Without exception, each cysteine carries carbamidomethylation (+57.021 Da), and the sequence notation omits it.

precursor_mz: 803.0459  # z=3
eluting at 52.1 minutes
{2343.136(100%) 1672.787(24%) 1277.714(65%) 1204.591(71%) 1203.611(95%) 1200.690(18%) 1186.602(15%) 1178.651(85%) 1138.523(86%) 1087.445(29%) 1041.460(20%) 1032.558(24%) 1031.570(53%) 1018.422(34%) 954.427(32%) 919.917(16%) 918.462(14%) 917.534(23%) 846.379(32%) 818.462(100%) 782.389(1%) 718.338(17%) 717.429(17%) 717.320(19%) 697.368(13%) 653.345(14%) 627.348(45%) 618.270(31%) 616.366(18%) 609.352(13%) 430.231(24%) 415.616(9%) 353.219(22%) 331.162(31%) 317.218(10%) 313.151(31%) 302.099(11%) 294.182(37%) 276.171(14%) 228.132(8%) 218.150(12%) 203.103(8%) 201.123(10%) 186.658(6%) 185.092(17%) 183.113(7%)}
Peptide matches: {"RM[+15.9949]GQEVEGDSVGDEFKGYIFK": "90%"}
PTMs: oxidation on M2
Calculated monoisotopic mass: 2406.1162 Da
Mass error: -0.1 ppm
Intensity explained: 33%
Backbone bonds with an ion: 7 of 20
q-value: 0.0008
From protein: Small ribosomal subunit protein eS6 (RPS6A, A0A1D8PL99)
Protein's organism: Candida albicans
Measured neutral mass: 2406.116 Da
Fragment annotation:
276.171	y2-H2O
294.182	y2
302.099	int EGD
618.270	b5
627.348	y5
846.379	b7
954.427	b9-CH4SO
1018.422	b9
1031.570	y8
1041.460	b10-CH4SO
1087.445	b10-H2O
1203.611	y10
1672.787	y15-H2O

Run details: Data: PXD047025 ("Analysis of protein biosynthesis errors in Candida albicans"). Source species: Candida albicans. Experimental condition: strain: T0; genotype: wild type; material: cells; medium: YPD; time: exponential phase (OD 1.0-1.5). The proteins were cleaved with trypsin. Data acquired on Q Exactive.